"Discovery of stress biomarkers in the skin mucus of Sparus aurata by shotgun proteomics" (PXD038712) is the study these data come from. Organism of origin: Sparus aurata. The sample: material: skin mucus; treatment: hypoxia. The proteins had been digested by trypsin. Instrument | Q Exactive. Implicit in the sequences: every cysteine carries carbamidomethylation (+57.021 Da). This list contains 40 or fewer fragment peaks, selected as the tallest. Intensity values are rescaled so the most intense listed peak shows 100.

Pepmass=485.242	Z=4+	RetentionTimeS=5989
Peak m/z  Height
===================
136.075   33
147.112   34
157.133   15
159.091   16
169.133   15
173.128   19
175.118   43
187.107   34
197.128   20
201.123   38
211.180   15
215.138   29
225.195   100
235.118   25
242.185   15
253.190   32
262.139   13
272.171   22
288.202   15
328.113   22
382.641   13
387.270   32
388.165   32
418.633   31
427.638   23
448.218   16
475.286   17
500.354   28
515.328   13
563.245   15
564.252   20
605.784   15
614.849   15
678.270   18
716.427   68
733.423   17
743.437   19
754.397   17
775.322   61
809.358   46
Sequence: LKPHLMSQDIPDDWDK (prob. 0.90)
Mods: none | Calculated monoisotopic mass: 1936.9353 Da | Explained intensity: 23% | Bonds covered: 7 of 15 | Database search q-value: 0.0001 | Species: Sparus aurata | Precursor neutral mass: 1936.939 Da
Fragment annotation: y1 at 147.112, y2 at 262.139, y3 at 448.218, y4 at 563.245, y5 at 678.270, y6 at 775.322, y6(2+) at 388.165, b2 at 242.185, internal-PDD at 328.113, W immonium at 159.091